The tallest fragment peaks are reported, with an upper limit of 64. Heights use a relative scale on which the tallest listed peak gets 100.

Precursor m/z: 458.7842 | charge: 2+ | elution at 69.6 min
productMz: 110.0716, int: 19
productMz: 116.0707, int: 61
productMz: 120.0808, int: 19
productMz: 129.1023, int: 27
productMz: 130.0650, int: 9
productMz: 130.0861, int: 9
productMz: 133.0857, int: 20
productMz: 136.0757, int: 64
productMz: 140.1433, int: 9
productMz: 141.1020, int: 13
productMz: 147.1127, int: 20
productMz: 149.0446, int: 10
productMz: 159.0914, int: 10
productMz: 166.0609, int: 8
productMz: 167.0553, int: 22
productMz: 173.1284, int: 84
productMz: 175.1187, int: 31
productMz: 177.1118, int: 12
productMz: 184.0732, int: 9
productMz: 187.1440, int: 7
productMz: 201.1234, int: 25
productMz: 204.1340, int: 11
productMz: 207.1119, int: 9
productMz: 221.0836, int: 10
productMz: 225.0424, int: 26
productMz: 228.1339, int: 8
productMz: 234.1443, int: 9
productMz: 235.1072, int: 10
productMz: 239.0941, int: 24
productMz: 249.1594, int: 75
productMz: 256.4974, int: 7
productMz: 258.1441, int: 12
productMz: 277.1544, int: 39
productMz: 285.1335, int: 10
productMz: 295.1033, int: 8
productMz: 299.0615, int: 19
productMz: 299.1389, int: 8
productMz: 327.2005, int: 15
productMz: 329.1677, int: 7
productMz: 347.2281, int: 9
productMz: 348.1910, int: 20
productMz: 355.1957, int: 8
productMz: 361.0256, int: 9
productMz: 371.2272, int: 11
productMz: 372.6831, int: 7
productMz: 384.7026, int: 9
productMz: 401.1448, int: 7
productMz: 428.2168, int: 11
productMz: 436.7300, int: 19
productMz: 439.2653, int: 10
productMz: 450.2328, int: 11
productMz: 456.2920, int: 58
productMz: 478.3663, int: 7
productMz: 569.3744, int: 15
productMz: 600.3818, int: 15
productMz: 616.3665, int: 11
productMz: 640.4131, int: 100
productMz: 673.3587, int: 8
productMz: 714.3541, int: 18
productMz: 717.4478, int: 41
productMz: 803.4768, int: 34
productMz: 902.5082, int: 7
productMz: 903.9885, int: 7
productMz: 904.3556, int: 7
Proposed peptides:
- IYALPLAR: firm, 99%
Elemental formula: C44H73N11O10
Theoretical neutral mass: 915.5542 Da
Mass error: -0.4 ppm
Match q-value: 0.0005
Order not shown by the fragments: P5-A7
Explained peaks: imm. Y at 136.08; y1 at 175.12; a2 at 249.16; b2 at 277.15; b3 at 348.19; y4-NH3 at 439.27; y4 at 456.29; y5 at 569.37; y6 at 640.41; y7 at 803.48

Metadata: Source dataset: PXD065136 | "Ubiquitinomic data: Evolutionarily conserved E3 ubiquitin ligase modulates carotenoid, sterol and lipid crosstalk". In terms of species, the sample is from Phaffia rhodozyma. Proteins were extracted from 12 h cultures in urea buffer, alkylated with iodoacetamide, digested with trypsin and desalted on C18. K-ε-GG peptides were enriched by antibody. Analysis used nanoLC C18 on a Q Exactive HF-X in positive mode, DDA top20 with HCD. The sample: strain: CBS 6938; material: cells; time: 12 h culture; extract: K-ε-GG ubiquitin remnant peptide enrichment. Cleaved with trypsin. Note that the data were acquired on Q Exactive HF-X with HCD fragmentation.